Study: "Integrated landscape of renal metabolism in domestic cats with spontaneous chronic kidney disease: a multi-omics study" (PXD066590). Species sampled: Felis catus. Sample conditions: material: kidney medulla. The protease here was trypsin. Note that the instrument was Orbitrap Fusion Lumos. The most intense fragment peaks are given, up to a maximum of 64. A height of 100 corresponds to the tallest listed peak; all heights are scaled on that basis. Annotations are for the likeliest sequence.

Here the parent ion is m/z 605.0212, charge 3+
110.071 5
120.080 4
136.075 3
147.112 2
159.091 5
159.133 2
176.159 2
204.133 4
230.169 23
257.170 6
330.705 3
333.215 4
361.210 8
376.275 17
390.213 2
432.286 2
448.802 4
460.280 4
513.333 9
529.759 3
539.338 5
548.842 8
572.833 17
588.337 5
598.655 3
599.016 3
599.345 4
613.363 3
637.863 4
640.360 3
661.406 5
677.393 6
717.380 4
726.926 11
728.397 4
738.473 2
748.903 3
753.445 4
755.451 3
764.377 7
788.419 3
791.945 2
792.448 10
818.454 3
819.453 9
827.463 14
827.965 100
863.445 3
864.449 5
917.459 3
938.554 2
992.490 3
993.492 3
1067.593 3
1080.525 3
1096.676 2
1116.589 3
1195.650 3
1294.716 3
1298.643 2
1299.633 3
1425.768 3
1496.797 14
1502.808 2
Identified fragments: y1+ 376.275; y2+ 539.338; y3++ 448.802; y5+ 1096.676; y5++ 548.842; y6++ 613.363; y7++ 677.393; y8++ 726.926; b1+ 361.210; b2+ 460.280; b3+ 588.337; b4+ 717.380; b5+ 788.419; b6+ 917.459; b7++ 637.863; a1+ 333.215; a2+ 432.286; p-H2O+++ 599.016; p-NH3+++ 599.345; imm. Y 136.075; whole tag 230.169
Possible sequences:
1. [+229.1629]-MVQEAEK[+229.1629]YK[+229.1629]: almost certain
Modifications: a TMT 6/10/11-plex tag on the N-terminus, a TMT 6/10/11-plex tag on K7 and a TMT 6/10/11-plex tag on K9
Explained intensity: 30%
Order taken from the database: none